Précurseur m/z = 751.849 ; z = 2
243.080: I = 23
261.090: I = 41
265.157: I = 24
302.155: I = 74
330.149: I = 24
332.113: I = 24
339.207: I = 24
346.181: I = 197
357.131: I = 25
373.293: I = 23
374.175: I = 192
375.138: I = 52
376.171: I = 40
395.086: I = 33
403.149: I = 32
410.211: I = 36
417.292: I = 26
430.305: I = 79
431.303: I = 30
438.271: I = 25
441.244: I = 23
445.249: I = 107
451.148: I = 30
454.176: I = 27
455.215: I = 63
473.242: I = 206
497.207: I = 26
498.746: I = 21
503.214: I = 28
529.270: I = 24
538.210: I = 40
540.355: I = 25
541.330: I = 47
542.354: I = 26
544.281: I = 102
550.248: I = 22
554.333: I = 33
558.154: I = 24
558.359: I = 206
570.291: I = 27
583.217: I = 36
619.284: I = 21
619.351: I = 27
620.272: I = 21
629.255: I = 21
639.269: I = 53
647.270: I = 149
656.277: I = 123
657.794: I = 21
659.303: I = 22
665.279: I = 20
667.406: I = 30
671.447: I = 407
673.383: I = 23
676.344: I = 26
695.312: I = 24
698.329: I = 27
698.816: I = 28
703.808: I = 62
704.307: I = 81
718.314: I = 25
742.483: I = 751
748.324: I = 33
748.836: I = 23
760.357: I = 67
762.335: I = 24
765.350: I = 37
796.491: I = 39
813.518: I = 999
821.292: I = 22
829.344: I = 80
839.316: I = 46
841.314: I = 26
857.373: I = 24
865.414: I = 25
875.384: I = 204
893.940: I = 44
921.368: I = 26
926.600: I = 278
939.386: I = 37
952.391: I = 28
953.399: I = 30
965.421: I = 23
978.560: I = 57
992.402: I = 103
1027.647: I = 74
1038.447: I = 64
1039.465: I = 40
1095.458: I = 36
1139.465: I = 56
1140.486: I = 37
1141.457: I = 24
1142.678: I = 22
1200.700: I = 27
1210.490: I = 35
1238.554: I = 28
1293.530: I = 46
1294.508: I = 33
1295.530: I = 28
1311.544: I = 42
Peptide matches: {"EAC(+71.04)PELDYFVVF": "50%"}
Peak annotations: {"y2": 265.157, "b3-H2O": 357.131, "b3": 375.138, "b4-H2O": 454.176, "b5-H2O": 583.217, "b7": 829.344, "b8": 992.402, "b9": 1139.465, "b10": 1238.554}

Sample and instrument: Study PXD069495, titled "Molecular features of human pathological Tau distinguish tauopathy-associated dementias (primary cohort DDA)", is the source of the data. The sample comes from Homo sapiens. Recorded for this sample: material: cerebral cortex; clinical group: chronic traumatic encephalopathy; extract: sarkosyl-insoluble fraction. For digestion, trypsin was used. Data were collected on timsTOF Pro.